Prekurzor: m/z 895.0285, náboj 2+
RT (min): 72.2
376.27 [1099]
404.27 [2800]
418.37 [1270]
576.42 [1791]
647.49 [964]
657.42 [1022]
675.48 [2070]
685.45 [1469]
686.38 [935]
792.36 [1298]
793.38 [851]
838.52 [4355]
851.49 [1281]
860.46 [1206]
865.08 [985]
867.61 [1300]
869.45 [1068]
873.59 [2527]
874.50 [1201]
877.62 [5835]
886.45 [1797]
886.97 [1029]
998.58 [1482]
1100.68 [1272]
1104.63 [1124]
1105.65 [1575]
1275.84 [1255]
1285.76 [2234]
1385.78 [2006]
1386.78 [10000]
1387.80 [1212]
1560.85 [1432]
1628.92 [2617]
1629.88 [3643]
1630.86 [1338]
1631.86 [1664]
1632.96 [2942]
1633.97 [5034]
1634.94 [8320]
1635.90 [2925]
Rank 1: (+304.21)-VTGQTTLVGLSGPVR 0.55 / anything else 0.45
Precursor neutral mass: 1788.042 Da
Labelled peaks:
- 404.27: b1
- 1385.78: y14
- 998.58: y10
- 685.45: y7
- 1104.63: b8
- 376.27: a1

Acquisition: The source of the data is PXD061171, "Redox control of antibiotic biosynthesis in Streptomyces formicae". The biological source of the sample is Streptomyces formicae. Conditions of this sample: material: whole-cell biomass; medium: SFM agar; time: 5 days growth. Proteins were cut into peptides with trypsin. Fragmentation by CID; spectra measured on Orbitrap Eclipse. MS2 resolution: low (0.5 m/z tolerance).